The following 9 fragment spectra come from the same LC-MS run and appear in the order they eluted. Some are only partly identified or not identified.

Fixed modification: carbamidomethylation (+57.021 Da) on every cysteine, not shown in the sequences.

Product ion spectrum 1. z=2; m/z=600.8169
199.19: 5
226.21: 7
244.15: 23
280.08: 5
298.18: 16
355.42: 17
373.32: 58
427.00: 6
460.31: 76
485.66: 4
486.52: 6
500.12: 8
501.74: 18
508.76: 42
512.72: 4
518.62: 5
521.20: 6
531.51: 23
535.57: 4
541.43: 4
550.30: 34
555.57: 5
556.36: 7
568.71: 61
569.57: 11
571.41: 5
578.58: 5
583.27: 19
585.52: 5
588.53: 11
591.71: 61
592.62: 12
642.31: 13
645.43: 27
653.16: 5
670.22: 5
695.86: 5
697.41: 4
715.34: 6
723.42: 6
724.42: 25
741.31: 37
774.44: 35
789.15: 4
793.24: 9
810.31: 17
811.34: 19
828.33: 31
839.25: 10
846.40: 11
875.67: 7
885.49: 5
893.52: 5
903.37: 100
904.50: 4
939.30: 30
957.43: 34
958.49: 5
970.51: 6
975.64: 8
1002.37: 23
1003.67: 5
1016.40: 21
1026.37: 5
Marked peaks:
373.32 → y3
460.31 → y4
531.51 → y5
645.43 → y6
774.44 → y7
903.37 → y8
1016.40 → y9
508.76 → y9^2
298.18 → b3
556.36 → b5
670.22 → b6
741.31 → b7
828.33 → b8
1026.37 → b10
885.49 → y8-18
280.08 → b3-18
723.42 → b7-18
724.42 → b7-17
810.31 → b8-18
811.34 → b8-17
642.31 → a6
591.71 → precursor-18^2
904.50 → y8 iso1
Putative IDs:
- ALLEENASPTR	confident, 98%

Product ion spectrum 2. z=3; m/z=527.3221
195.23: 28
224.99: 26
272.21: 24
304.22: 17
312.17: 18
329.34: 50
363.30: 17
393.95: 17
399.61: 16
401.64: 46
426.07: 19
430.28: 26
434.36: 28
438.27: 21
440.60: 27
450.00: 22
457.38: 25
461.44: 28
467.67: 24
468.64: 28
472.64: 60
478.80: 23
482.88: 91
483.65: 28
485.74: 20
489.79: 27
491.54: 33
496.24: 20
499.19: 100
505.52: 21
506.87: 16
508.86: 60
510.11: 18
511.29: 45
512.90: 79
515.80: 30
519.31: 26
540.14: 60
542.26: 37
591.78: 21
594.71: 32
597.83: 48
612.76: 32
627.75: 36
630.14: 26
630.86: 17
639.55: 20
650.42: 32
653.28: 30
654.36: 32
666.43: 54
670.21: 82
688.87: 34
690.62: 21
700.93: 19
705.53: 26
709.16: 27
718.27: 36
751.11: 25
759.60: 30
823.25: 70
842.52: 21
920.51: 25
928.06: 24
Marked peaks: none made
Putative IDs: unknown

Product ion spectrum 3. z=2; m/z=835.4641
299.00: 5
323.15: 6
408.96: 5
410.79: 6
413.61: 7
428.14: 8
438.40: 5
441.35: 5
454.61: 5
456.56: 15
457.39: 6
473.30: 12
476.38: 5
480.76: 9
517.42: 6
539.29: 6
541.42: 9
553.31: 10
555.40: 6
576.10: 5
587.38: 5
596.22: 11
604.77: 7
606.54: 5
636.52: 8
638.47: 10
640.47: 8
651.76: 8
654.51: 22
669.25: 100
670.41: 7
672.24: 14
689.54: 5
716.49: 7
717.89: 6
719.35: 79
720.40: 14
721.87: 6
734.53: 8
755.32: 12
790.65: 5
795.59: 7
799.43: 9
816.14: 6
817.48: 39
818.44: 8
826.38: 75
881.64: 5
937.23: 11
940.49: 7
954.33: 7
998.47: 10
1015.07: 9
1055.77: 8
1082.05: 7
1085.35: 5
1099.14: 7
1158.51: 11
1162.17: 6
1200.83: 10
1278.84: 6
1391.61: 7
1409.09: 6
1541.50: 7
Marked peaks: none made
Putative IDs: unknown

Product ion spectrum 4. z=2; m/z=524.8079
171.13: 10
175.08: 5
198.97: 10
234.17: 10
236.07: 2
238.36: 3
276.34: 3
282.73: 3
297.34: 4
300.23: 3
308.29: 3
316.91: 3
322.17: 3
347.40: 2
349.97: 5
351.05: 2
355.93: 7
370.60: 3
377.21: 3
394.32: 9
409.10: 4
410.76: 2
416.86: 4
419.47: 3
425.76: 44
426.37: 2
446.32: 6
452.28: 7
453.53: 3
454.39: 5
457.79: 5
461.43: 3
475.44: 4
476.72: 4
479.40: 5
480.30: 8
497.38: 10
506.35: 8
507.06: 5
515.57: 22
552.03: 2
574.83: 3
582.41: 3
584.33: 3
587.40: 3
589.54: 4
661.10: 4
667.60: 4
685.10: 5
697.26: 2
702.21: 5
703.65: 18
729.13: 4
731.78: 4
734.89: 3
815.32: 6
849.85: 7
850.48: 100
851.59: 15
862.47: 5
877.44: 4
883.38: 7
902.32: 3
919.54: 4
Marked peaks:
234.17 → y2
347.40 → y3
446.32 → y4
703.65 → y6
850.48 → y7
425.76 → y7^2
198.97 → b2
171.13 → a2
515.57 → precursor-18^2
851.59 → y7 iso1
Putative IDs:
- VVFEQVLSK	fairly confident, 95%

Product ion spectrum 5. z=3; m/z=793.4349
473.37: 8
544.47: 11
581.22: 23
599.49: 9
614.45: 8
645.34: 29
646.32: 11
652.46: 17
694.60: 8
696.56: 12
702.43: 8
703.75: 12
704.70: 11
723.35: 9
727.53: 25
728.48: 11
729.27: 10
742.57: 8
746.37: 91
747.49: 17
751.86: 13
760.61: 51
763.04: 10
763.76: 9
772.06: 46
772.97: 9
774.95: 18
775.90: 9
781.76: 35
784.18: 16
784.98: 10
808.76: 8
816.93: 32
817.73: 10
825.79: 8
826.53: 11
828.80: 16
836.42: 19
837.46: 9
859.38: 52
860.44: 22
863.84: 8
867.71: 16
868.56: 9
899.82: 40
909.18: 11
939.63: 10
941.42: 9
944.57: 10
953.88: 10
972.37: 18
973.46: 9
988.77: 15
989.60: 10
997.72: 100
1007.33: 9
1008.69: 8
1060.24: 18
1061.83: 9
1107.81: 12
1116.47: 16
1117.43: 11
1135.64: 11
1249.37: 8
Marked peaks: none made
Putative IDs: unknown

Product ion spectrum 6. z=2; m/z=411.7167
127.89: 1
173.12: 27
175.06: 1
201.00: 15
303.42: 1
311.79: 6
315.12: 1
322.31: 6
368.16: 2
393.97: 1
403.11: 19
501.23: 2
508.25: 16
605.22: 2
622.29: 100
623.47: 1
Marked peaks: none made
Putative IDs: unidentified

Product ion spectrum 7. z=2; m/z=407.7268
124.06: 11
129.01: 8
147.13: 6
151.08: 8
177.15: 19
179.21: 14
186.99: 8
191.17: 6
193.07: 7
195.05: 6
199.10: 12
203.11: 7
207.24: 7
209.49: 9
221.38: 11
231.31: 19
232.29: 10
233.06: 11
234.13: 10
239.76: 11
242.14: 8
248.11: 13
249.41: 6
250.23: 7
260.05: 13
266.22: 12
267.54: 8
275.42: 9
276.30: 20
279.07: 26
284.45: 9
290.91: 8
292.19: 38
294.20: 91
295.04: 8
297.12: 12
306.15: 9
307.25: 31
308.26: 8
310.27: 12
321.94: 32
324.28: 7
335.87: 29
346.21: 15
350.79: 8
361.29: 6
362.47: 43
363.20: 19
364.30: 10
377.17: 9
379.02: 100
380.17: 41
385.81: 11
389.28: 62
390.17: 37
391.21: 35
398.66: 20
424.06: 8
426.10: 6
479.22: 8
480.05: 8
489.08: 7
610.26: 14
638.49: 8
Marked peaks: none made
Putative IDs: no peptide assigned

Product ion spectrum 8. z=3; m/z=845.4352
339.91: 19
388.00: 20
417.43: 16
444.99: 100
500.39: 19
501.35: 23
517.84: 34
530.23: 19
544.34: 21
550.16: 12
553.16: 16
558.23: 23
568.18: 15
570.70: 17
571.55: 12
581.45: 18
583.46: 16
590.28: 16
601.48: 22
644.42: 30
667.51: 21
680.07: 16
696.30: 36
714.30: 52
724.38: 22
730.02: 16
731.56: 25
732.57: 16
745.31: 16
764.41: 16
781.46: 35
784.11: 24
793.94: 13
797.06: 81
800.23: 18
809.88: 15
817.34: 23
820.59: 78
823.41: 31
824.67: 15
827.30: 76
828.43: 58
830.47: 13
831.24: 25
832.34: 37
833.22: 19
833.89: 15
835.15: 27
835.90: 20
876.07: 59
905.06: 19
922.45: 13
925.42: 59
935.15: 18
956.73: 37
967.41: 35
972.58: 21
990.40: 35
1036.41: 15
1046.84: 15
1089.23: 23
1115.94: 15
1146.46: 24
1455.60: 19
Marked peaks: none made
Putative IDs: no peptide assigned

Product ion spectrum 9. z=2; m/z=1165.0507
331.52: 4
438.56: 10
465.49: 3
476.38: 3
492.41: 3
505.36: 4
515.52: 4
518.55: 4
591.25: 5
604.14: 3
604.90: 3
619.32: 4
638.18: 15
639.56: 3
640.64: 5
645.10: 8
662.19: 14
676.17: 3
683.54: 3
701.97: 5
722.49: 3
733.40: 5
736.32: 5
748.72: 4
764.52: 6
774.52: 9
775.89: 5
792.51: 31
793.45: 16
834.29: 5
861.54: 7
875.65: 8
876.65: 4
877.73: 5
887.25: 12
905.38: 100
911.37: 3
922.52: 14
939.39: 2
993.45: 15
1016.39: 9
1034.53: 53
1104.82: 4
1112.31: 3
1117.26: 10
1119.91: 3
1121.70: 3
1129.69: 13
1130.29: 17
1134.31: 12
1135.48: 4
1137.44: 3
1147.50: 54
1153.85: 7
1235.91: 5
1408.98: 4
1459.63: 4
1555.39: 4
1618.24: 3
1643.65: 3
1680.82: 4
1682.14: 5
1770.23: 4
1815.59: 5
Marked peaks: none made
Putative IDs: unknown

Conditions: Organisms in this study: Acetobacterium wieringae and Anaerotignum neopropionicum DSM 3847. Recorded for this sample: strain: Acetobacterium wieringae strain JM + Anaerotignum neopropionicum DSM 3847; material: cell pellet; treatment: carbon monoxide with 20 mM acetate; medium: basal medium with 1 mM formate, 0.1 g/L yeast extract, 20 mM acetate, CO/N2/CO2 (50:30:20) headspace; time: day 15; extract: SDS lysate, in-gel trypsin digest; fraction: gel slice 2. The protease used was trypsin. The mass spectrometer used was LTQ Orbitrap, with CID as the fragmentation method. Fragment tolerance: 0.5 m/z.